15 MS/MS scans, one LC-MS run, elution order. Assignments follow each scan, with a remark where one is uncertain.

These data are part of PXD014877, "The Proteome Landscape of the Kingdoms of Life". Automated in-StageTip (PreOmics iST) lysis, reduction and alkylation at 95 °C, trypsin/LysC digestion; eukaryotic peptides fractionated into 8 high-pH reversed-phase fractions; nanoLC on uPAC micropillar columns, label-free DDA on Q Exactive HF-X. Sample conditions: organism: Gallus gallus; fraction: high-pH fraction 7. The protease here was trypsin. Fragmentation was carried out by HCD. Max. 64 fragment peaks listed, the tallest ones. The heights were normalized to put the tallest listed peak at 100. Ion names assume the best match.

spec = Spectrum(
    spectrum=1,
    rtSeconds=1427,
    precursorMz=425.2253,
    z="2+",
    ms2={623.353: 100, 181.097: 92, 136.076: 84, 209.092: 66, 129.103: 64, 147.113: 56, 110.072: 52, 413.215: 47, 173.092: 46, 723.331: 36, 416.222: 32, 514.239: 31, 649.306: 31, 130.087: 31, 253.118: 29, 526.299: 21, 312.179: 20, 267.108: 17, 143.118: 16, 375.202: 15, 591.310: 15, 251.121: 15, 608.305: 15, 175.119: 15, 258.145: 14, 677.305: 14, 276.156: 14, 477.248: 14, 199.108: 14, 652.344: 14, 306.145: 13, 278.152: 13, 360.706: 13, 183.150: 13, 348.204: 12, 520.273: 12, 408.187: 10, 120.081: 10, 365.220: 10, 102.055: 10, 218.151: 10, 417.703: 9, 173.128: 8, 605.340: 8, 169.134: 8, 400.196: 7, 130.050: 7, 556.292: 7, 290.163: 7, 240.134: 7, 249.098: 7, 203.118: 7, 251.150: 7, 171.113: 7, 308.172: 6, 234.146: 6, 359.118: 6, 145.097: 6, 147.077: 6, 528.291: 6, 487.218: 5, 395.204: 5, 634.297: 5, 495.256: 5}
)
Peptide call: no peptide assigned

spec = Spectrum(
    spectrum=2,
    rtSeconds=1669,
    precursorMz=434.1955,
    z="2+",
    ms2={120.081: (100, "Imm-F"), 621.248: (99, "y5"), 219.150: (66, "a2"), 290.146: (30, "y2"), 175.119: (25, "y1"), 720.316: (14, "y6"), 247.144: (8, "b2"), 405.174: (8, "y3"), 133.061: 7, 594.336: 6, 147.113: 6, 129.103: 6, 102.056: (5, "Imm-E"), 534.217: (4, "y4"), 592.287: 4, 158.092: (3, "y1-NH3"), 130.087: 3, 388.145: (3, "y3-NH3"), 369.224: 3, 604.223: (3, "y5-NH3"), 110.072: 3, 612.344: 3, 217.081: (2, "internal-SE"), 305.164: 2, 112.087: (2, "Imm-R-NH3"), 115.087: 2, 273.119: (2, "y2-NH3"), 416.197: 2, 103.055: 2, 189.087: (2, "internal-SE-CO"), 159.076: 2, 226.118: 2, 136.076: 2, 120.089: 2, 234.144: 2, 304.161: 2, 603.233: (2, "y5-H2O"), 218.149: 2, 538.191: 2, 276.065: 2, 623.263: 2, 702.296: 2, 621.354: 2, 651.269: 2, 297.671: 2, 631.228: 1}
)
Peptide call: FVSEDDR
P(correct): 95%

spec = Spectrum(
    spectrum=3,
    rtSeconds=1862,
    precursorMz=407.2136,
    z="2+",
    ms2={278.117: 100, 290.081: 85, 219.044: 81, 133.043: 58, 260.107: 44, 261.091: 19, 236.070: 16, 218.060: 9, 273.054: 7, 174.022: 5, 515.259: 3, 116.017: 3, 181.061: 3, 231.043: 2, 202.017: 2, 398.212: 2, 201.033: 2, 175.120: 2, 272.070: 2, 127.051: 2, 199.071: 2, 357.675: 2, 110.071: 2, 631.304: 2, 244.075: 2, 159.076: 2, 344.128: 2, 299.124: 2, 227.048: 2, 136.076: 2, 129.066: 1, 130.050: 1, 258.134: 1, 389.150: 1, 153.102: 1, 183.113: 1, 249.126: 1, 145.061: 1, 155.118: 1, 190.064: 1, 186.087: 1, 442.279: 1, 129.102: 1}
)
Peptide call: not identified

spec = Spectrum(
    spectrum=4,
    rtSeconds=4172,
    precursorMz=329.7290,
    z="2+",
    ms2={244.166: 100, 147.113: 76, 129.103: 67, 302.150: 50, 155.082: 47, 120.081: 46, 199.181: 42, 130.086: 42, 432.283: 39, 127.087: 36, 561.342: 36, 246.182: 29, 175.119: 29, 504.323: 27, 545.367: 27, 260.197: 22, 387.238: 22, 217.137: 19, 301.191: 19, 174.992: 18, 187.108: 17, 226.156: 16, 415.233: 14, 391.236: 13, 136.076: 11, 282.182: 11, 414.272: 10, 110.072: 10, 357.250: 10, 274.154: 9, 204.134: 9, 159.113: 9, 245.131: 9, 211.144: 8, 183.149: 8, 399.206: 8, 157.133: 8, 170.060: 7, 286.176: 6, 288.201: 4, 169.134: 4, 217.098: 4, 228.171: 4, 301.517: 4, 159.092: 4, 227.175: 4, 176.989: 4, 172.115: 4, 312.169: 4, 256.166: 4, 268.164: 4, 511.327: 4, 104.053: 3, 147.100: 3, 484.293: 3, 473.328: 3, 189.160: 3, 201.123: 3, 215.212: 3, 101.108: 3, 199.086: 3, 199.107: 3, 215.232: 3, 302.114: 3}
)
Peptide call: not identified

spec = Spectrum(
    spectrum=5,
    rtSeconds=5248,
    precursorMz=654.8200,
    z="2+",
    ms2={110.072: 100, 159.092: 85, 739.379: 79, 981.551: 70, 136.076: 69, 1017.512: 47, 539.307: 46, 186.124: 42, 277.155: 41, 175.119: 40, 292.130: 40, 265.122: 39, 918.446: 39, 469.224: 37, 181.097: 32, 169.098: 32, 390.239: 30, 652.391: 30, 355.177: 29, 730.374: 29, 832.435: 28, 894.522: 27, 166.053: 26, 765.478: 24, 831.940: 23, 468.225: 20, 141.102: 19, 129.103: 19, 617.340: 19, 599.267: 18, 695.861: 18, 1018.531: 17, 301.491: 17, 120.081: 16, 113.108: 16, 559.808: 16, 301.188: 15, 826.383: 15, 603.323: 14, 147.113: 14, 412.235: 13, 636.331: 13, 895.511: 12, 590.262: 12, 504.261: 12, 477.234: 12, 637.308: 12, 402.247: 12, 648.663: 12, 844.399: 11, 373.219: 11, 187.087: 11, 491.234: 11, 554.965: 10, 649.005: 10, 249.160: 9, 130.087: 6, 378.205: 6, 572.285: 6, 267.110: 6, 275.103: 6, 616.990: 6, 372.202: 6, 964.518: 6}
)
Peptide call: unassigned

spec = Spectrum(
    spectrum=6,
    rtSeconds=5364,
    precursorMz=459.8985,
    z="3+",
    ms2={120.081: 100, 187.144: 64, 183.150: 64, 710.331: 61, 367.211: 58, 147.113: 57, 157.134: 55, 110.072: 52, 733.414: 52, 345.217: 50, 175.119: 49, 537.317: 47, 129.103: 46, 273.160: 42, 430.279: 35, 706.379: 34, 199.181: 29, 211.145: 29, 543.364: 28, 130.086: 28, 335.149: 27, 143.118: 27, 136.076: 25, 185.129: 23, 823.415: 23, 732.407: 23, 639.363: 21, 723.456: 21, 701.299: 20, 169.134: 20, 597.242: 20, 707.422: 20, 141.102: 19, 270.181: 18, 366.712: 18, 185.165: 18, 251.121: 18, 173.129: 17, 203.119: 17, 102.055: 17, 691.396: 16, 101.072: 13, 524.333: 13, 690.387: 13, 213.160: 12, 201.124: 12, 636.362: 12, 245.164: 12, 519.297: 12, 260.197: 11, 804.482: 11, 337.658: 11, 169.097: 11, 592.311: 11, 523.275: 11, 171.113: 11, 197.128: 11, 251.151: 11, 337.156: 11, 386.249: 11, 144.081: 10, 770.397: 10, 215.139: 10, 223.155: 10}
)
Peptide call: none found

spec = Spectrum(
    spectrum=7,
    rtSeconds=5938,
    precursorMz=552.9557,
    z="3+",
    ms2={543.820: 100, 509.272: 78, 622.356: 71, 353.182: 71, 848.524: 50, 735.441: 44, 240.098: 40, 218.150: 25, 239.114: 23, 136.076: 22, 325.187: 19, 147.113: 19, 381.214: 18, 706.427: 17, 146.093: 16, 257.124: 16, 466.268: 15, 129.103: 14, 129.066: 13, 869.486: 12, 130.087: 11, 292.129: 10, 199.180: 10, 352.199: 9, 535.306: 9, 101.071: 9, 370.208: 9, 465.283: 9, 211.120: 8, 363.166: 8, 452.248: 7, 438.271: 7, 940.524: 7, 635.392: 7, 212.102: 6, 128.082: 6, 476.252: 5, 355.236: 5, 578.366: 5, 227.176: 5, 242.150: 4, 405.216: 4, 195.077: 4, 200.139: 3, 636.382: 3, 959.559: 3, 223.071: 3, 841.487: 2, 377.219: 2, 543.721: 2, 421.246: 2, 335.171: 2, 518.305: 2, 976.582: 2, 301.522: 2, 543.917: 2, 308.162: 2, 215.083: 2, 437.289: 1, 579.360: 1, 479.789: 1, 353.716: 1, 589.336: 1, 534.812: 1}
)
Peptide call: no reliable match

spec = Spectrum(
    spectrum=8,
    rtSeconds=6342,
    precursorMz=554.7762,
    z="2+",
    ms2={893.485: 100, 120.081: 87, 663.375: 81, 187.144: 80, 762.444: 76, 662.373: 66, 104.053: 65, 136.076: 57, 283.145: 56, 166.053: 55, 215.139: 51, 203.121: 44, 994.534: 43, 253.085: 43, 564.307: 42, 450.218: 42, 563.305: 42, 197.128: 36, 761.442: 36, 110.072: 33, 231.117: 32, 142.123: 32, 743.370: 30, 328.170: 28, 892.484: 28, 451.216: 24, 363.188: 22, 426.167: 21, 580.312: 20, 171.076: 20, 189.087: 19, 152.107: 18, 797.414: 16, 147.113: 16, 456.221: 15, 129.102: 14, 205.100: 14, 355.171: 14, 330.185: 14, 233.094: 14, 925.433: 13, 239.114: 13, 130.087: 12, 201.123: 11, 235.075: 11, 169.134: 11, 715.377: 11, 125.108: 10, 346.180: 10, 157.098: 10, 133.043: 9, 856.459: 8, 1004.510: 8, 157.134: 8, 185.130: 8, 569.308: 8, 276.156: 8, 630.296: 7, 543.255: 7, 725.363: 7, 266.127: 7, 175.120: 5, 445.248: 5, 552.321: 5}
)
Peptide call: unknown

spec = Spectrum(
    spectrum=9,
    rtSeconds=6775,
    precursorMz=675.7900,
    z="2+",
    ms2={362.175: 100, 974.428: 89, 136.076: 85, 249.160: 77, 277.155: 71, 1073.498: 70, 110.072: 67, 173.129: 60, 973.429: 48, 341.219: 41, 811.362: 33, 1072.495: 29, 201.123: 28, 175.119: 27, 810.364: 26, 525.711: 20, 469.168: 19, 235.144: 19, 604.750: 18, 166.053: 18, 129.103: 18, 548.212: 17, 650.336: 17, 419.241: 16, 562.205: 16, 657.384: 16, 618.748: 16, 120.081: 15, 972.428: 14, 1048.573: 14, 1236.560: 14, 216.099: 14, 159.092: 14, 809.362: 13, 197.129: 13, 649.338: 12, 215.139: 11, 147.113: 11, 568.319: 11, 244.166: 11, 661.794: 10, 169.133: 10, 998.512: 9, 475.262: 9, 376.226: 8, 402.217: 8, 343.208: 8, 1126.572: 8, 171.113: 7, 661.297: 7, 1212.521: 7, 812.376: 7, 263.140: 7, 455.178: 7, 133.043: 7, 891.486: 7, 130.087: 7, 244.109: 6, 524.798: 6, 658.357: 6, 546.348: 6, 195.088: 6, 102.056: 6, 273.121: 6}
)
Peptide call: unidentified

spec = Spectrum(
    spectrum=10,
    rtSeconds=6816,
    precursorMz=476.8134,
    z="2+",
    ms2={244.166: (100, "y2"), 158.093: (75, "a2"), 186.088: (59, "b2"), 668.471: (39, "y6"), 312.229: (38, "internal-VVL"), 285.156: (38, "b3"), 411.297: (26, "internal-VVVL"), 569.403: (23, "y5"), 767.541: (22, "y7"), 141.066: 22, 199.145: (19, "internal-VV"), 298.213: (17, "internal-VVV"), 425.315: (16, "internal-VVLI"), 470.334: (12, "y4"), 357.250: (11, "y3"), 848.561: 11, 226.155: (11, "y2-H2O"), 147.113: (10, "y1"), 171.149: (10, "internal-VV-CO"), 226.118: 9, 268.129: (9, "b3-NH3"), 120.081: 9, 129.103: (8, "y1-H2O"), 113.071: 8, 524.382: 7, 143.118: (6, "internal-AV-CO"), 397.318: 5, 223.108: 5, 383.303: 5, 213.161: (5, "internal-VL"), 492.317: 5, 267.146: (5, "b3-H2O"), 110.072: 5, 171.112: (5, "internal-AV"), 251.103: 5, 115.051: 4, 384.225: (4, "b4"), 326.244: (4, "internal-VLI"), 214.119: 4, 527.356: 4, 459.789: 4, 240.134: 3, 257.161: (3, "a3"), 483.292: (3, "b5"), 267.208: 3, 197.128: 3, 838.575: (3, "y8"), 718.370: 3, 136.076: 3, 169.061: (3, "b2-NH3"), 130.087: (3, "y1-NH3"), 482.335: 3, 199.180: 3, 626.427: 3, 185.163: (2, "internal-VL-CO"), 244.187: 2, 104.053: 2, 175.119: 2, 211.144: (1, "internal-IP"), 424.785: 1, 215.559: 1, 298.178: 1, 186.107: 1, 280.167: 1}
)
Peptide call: NAVVVLIPK
P(correct): 99%

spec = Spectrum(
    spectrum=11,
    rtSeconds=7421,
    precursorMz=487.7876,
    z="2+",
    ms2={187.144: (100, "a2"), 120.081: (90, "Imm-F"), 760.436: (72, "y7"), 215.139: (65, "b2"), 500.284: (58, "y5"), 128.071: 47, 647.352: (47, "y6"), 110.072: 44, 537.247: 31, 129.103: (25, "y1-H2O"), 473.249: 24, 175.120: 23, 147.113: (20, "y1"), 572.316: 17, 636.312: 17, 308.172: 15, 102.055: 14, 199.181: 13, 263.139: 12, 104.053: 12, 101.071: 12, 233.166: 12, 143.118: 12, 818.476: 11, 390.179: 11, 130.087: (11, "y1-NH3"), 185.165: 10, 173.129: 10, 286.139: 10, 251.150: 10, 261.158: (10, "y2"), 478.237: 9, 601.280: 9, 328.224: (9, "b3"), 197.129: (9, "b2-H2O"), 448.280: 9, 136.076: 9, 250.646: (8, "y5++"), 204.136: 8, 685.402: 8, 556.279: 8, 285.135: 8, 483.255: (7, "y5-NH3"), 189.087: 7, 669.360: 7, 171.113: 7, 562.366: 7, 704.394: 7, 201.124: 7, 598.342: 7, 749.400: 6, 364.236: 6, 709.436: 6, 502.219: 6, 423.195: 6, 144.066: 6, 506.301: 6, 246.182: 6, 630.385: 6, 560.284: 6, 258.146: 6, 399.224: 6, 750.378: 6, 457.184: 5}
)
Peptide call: TIIFPAANK
P(correct): 80%

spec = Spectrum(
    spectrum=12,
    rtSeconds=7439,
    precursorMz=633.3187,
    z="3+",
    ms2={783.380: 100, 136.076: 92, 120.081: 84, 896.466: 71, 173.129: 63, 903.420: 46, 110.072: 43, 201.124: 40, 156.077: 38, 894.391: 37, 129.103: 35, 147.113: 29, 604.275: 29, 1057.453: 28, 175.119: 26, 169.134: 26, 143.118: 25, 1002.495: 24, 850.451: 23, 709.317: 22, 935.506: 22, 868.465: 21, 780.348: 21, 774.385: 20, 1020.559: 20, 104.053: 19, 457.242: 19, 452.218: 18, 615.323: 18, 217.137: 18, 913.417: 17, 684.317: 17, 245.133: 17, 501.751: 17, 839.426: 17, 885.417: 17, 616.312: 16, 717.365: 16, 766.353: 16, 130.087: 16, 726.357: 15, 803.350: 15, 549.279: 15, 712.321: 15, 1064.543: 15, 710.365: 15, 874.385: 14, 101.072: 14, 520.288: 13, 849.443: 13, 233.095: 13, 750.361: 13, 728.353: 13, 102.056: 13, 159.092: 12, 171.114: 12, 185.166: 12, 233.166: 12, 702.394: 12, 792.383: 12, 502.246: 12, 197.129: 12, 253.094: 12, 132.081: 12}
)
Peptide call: no peptide assigned

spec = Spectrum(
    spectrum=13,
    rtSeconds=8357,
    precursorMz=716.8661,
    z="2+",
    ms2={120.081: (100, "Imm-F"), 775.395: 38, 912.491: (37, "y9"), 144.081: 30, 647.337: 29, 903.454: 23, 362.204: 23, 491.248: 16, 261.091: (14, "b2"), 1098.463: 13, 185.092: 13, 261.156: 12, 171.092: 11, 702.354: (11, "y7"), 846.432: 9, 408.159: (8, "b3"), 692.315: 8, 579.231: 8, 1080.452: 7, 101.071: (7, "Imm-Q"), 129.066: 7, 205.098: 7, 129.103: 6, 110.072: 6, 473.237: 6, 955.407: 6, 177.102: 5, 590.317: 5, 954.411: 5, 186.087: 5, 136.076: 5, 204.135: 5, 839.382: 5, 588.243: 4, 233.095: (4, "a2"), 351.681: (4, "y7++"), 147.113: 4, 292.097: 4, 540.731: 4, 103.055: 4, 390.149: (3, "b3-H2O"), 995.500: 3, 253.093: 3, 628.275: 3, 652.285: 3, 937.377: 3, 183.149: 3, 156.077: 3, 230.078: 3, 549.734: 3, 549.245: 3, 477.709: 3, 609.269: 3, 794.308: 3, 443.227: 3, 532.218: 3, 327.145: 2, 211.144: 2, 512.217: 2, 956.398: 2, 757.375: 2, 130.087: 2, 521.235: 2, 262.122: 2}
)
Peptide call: EMFLPLPQSGSAR
P(correct): 30%

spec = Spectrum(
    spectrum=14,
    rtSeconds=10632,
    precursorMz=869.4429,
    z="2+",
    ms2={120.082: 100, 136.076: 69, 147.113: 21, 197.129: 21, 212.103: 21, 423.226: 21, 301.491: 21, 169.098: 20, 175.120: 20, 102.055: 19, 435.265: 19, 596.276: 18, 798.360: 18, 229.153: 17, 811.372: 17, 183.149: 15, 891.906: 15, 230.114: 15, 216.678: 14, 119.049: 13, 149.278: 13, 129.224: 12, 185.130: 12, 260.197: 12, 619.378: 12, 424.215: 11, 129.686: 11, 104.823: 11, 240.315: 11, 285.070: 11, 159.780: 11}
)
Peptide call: unidentified

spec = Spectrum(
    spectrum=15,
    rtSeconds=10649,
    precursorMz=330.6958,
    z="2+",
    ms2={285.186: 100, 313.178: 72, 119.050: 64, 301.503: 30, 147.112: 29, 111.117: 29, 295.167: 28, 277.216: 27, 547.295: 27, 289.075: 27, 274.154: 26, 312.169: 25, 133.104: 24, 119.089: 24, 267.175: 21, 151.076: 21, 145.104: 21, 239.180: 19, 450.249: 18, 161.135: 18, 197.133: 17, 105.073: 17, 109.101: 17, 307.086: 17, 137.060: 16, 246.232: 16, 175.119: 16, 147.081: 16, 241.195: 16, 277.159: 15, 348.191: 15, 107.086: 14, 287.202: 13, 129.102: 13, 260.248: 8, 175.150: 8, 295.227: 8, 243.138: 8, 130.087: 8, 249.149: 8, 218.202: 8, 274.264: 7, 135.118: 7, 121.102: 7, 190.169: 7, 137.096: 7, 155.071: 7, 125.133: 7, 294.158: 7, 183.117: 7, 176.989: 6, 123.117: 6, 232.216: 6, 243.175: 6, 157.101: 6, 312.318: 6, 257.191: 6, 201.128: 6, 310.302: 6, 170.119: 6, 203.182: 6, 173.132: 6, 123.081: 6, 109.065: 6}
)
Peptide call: unassigned